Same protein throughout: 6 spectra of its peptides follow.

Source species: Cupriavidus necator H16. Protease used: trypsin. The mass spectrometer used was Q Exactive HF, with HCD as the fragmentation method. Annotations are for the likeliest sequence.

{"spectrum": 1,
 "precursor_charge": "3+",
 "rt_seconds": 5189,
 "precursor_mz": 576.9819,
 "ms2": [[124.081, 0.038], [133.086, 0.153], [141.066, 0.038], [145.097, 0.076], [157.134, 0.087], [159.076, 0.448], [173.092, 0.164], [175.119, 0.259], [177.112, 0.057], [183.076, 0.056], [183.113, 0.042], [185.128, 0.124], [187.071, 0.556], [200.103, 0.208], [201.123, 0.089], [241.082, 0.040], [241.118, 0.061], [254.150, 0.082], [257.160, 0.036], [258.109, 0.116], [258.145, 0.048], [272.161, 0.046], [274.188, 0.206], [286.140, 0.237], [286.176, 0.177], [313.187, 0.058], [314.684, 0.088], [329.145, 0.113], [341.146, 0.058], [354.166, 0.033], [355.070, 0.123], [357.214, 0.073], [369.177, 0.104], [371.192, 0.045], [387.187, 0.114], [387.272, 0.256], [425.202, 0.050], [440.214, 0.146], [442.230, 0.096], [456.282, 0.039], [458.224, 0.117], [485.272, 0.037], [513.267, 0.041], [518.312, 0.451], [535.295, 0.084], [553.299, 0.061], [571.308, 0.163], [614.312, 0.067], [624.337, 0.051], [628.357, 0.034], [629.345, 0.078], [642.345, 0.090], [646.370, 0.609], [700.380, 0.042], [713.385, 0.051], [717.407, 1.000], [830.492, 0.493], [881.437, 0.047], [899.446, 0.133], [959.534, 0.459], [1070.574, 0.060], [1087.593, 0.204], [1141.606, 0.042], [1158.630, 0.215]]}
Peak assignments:
* 175.119 = y1+
* 274.188 = y2+
* 387.272 = y3+
* 518.312 = y4+
* 646.370 = y5+
* 717.407 = y6+
* 830.492 = y7+
* 959.534 = y8+
* 1087.593 = y9+
* 1158.630 = y10+
* 187.071 = b2+
* 286.140 = b3+
* 387.187 = b4+
* 458.224 = b5+
* 571.308 = b6+
* 642.345 = b7+
* 899.446 = b9+
* 257.160 = y2-NH3+
* 629.345 = y5-NH3+
* 700.380 = y6-NH3+
* 1070.574 = y9-NH3+
* 535.295 = y9-H2O++
* 1141.606 = y10-NH3+
* 369.177 = b4-H2O+
* 440.214 = b5-H2O+
* 553.299 = b6-H2O+
* 624.337 = b7-H2O+
* 881.437 = b9-H2O+
* 159.076 = a2+
* 258.145 = a3+
* 145.097 = int. TA-CO
* 157.134 = int. AL-CO
* 173.092 = int. TA
* 183.113 = int. VT-H2O
* 185.128 = int. AL
* 200.103 = int. AQ
* 201.123 = int. VT
* 254.150 = int. AVT-H2O
* 258.109 = int. QE
* 272.161 = int. AVT
* 286.176 = int. TAL
* 313.187 = int. LAQ
* 329.145 = int. AQE
* 357.214 = int. TALA
* 371.192 = int. QEL
* 442.230 = int. LAQE
Leading candidate: DAVTALAQELAQMIVR, probability 99%

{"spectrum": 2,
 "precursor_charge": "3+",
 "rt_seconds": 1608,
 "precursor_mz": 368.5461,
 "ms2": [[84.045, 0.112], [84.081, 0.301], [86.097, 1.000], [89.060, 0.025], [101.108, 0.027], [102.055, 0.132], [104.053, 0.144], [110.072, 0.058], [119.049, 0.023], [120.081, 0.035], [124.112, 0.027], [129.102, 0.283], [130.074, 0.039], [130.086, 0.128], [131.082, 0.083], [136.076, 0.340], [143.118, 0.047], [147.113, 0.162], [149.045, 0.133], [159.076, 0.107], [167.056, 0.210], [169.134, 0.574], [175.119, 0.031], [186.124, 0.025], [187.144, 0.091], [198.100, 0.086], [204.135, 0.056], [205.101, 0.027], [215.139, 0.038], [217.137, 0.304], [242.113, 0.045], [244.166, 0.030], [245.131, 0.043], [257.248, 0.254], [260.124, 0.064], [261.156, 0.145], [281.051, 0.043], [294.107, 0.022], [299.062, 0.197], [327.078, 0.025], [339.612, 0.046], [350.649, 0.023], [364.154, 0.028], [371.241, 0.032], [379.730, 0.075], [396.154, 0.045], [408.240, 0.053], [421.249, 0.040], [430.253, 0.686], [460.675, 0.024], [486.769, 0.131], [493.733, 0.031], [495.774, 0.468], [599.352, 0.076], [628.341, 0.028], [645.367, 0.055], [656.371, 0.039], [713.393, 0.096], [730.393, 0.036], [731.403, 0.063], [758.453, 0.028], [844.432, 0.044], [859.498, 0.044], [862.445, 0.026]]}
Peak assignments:
* 147.113 = y1+
* 204.135 = y2+
* 261.156 = y3+
* 131.082 = y3++
* 645.367 = y6+
* 758.453 = y7+
* 379.730 = y7++
* 859.498 = y8+
* 430.253 = y8++
* 495.774 = y9++
* 245.131 = b2+
* 129.102 = y1-H2O+
* 130.086 = y1-NH3+
* 186.124 = y2-H2O+
* 628.341 = y6-NH3+
* 421.249 = y8-H2O++
* 486.769 = y9-H2O++
* 217.137 = a2+
* 187.144 = int. TI-CO
* 215.139 = int. TI
* 371.241 = int. TIR
* 84.045 = imm. E-H2O
* 84.081 = imm. K-NH3
* 86.097 = imm. L/I
* 101.108 = imm. K
* 102.055 = imm. E
* 104.053 = imm. M
Leading candidate: LMTIRVEGGK, probability 99%

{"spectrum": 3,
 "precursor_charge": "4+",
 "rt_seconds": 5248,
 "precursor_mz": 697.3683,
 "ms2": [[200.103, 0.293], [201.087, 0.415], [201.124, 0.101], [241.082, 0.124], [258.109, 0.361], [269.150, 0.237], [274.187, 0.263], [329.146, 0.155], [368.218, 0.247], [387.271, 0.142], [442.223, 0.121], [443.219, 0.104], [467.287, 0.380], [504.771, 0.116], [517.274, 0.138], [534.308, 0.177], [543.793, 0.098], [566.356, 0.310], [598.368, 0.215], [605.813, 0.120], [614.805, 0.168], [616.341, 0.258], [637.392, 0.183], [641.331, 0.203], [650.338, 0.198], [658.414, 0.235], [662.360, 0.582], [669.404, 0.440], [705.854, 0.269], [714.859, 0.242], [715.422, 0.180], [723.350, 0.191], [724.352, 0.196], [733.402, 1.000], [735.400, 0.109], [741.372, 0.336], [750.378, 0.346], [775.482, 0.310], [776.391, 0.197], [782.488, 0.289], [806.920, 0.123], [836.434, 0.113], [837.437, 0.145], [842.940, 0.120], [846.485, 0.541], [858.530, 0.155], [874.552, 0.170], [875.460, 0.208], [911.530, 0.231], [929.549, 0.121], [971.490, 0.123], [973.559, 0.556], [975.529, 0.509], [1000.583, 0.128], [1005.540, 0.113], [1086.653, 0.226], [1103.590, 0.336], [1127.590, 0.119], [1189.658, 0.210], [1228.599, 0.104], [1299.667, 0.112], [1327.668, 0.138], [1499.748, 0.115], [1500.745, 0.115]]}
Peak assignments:
* 274.187 = y2+
* 387.271 = y3+
* 534.308 = y4+
* 662.360 = y5+
* 733.402 = y6+
* 846.485 = y7+
* 975.529 = y8+
* 1103.590 = y9+
* 201.087 = b2+
* 258.109 = b3+
* 1228.599 = b12+
* 614.805 = b12++
* 1327.668 = b13+
* 714.859 = b14++
* 1499.748 = b15+
* 750.378 = b15++
* 806.920 = b16++
* 598.368 = y5-CH4SO+
* 669.404 = y6-CH4SO+
* 782.488 = y7-CH4SO+
* 911.530 = y8-CH4SO+
* 705.854 = b14-H2O++
* 741.372 = b15-H2O++
* 1299.667 = a13+
* 200.103 = int. AQ
* 201.124 = int. VT
* 329.146 = int. AQE
* 1500.745 = b15+ 13C
Leading candidate: AEGPAFEALRDAVTALAQELAQM(ox)IVR, probability 99%

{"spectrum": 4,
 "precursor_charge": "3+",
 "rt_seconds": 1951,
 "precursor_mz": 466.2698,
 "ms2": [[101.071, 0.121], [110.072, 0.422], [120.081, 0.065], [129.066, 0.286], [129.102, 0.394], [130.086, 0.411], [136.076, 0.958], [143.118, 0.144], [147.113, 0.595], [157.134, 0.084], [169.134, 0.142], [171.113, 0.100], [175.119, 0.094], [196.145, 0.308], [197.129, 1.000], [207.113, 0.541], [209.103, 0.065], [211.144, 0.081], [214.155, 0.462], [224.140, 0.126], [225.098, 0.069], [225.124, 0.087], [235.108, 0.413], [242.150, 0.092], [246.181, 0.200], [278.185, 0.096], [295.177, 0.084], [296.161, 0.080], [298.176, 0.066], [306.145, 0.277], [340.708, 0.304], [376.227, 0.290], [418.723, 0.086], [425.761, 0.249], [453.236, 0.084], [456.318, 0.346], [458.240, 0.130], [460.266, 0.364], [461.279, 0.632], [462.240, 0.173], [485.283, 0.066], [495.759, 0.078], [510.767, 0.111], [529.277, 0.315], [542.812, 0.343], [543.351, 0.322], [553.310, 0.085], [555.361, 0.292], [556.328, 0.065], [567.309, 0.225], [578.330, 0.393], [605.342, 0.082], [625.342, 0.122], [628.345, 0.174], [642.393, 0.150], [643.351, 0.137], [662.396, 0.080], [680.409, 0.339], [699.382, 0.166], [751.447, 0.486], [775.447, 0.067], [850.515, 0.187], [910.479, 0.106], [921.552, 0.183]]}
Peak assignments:
* 147.113 = y1+
* 246.181 = y2+
* 456.318 = y4+
* 543.351 = y5+
* 680.409 = y6+
* 340.708 = y6++
* 751.447 = y7+
* 376.227 = y7++
* 850.515 = y8+
* 425.761 = y8++
* 921.552 = y9+
* 461.279 = y9++
* 542.812 = y10++
* 578.330 = y11++
* 242.150 = b2+
* 129.102 = y1-H2O+
* 130.086 = y1-NH3+
* 662.396 = y6-H2O+
* 224.140 = b2-H2O+
* 225.124 = b2-NH3+
* 295.177 = b3-H2O+
* 296.161 = b3-NH3+
* 458.240 = b4-H2O+
* 529.277 = b5-H2O+
* 628.345 = b6-H2O+
* 699.382 = b7-H2O+
* 418.723 = b8-H2O++
* 462.240 = b9-H2O++
* 510.767 = b10-H2O++
* 567.309 = b11-H2O++
* 101.071 = a1+
* 214.155 = a2+
* 460.266 = parent-H2O+++
* 143.118 = int. AV-CO
* 171.113 = int. AV
* 207.113 = int. AY-CO
* 209.103 = int. AH
* 211.144 = int. PL
* 225.098 = int. HS
* 235.108 = int. AY
* 298.176 = int. SPL
* 306.145 = int. AYA
* 110.072 = imm. H
* 136.076 = imm. Y
Leading candidate: QIAYAVAHSPLVK, probability 99%

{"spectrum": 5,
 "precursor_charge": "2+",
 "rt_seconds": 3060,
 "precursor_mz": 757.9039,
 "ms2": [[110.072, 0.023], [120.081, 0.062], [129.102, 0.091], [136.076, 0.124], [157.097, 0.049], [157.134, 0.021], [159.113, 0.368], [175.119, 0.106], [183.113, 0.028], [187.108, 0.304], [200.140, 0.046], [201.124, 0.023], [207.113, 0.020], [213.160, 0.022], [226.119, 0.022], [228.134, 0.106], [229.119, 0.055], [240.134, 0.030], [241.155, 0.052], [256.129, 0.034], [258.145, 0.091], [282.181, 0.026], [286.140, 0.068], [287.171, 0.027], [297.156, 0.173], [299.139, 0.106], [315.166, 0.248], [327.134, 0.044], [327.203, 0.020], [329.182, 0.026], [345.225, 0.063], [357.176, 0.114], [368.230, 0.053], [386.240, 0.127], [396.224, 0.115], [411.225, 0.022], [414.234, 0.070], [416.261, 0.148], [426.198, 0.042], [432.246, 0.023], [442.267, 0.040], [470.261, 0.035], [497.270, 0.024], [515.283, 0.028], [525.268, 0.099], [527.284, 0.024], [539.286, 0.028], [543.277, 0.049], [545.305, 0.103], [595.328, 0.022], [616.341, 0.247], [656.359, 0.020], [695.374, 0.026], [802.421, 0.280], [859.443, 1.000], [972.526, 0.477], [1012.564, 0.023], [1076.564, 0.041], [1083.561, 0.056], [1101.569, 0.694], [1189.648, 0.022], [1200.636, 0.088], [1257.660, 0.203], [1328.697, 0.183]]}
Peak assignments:
* 175.119 = y1+
* 345.225 = y3+
* 416.261 = y4+
* 545.305 = y5+
* 616.341 = y6+
* 802.421 = y7+
* 859.443 = y8+
* 972.526 = y9+
* 1101.569 = y10+
* 1200.636 = y11+
* 1257.660 = y12+
* 1328.697 = y13+
* 187.108 = b2+
* 258.145 = b3+
* 315.166 = b4+
* 414.234 = b5+
* 543.277 = b6+
* 656.359 = b7+
* 1083.561 = y10-H2O+
* 240.134 = b3-H2O+
* 297.156 = b4-H2O+
* 396.224 = b5-H2O+
* 525.268 = b6-H2O+
* 695.374 = b8-H2O+
* 159.113 = a2+
* 287.171 = a4+
* 386.240 = a5+
* 515.283 = a6+
* 129.102 = int. GV-CO
* 157.097 = int. GV
* 201.124 = int. VE-CO
* 228.134 = int. VAG
* 229.119 = int. VE
* 286.140 = int. GVE
* 327.203 = int. VAGV
* 357.176 = int. AGVE
Leading candidate: SVAGVELGWAEAGIR, probability 99%

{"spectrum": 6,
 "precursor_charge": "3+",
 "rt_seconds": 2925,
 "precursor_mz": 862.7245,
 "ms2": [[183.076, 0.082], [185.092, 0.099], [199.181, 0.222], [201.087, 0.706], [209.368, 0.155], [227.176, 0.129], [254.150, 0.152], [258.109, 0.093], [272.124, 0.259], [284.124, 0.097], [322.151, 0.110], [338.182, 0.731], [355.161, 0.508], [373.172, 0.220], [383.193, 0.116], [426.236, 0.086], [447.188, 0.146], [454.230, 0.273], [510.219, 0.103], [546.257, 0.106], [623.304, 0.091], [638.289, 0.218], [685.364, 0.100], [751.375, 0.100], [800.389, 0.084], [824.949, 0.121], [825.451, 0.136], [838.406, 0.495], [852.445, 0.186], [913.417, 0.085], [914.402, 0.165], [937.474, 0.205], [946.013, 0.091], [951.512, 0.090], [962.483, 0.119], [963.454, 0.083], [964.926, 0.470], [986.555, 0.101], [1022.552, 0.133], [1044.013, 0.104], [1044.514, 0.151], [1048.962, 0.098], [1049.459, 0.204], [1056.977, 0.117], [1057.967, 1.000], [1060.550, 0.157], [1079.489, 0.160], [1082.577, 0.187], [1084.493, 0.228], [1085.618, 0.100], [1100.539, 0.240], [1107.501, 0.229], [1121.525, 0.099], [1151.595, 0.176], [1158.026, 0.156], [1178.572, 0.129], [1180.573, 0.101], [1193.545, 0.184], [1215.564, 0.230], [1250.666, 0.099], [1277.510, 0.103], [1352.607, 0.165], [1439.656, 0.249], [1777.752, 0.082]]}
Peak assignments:
* 338.182 = y2+
* 638.289 = y5+
* 751.375 = y6+
* 838.406 = y7+
* 937.474 = y8+
* 1100.539 = y9+
* 1215.564 = y10+
* 1439.656 = y12+
* 914.402 = y15++
* 964.926 = y16++
* 1057.967 = y17++
* 1107.501 = y18++
* 1158.026 = y19++
* 1193.545 = y20++
* 201.087 = b2+
* 272.124 = b3+
* 373.172 = b4+
* 1048.962 = y17-H2O++
* 1049.459 = y17-NH3++
* 183.076 = b2-H2O+
* 355.161 = b4-H2O+
* 454.230 = b5-H2O+
Leading candidate: AEATVWTC(cam)DLSHDYVSINADYR, probability 99%
Apparently also in the isolation window: ILTTAYSELDQTVEAVNQGQIHR, 3+, precursor 862.78. Ions: b2+ 227.176, y7+ 852.445, y8+ 951.512, y9+ 1022.552, y10+ 1151.595, y11+ 1250.666

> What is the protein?
Arginine biosynthesis bifunctional protein ArgJ (argJ, Q0K6N4).

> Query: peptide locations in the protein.
SVAGVELGWAEAGIR (15-29), AEGPAFEALRDAVTALAQELAQMIVR (251-276), DAVTALAQELAQMIVR (261-276), LMTIRVEGGK (284-293), QIAYAVAHSPLVK (300-312), AEATVWTCDLSHDYVSINADYR (386-407).

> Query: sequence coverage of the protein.
86/408 residues (21%).